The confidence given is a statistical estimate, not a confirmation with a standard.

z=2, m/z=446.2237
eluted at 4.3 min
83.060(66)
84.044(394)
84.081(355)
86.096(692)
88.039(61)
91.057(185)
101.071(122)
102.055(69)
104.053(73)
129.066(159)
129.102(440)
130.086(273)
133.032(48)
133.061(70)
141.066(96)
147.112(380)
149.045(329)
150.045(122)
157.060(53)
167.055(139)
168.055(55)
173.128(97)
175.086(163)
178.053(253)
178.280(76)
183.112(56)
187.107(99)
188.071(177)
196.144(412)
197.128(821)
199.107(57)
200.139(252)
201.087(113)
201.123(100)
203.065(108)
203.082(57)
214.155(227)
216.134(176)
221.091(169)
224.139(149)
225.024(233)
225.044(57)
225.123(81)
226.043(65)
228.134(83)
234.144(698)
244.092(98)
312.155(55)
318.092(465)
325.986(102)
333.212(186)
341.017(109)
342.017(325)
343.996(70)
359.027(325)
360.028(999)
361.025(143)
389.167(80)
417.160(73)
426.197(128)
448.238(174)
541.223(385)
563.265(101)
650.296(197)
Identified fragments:
y1+: 147.112
y2+: 234.144
y3+: 333.212
y4+: 448.238
y5+: 563.265
y6+: 650.296
y1-H2O+: 129.102
y1-NH3+: 130.086
y2-H2O+: 216.134
b2-H2O+: 224.139
b2-NH3+: 225.123
b3-NH3+: 312.155
b4-H2O+: 426.197
b5-H2O+: 541.223
a1+: 101.071
a2+: 214.155
int(SDD): 318.092
int(SDDV): 417.160
imm(Q-NH3): 84.044
imm(K-NH3): 84.081
imm(L/I): 86.096
imm(D): 88.039
Candidate: QLSDDVSK
Probability correct: 0.99
Theoretical neutral mass: 890.4345 Da
Matched intensity: 45%
Backbone bonds with an ion: 6 of 7
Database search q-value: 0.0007
Source protein: Secretogranin-2 (SCG2, P13521)
Protein positions: 302-309
Species: Homo sapiens
Neutral mass: 890.433 Da
Cleavage: one end was not made by the enzyme
Residues the ladder does not order: Q1-L2

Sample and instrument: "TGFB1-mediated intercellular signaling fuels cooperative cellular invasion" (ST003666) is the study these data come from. This sample is of Homo sapiens origin. The sample: material: conditioned medium; strain: leader subpopulation. Enzyme: trypsin. Mass spectrometer: Thermo Orbitrap Fusion Lumos Tribrid. Fragmentation method: HCD.